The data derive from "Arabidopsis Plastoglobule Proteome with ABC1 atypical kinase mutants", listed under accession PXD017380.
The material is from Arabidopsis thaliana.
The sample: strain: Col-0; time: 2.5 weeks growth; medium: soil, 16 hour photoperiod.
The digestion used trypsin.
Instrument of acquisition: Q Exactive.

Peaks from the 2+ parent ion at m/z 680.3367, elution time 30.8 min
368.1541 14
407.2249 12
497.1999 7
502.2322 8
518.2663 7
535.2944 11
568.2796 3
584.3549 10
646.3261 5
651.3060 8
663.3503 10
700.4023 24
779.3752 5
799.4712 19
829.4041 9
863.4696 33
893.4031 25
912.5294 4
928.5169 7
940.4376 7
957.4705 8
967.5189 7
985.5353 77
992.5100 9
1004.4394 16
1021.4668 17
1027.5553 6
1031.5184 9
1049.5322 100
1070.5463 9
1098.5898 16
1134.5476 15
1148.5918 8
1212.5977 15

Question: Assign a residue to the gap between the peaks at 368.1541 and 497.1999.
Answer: The residue mass of glutamate (E) is 129.0426, which matches the gap of 129.0458.

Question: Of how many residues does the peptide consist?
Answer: Residue count: 11.

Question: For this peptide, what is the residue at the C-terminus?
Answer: Lysine (K).

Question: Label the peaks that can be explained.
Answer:
368.15,b3
407.22,y3
497.20,b4
518.27,y4-NH3
535.29,y4
646.33,y5-NH3
663.35,y5
700.40,y6-CH4SO
799.47,y7-CH4SO
863.47,y7
928.52,y8-CH4SO
985.54,y9-CH4SO
992.51,y8
1031.52,y9-H2O
1049.53,y9
1148.59,y10-CH4SO
1212.60,y10

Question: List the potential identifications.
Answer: FYGEVTQQM(ox)LK, very strong, 99%
Probable co-eluting peptide: MQADNTLPLAQR (2+, m/z 679.35): y5 584.35, y8 912.53, y9 1027.56, y10 1098.59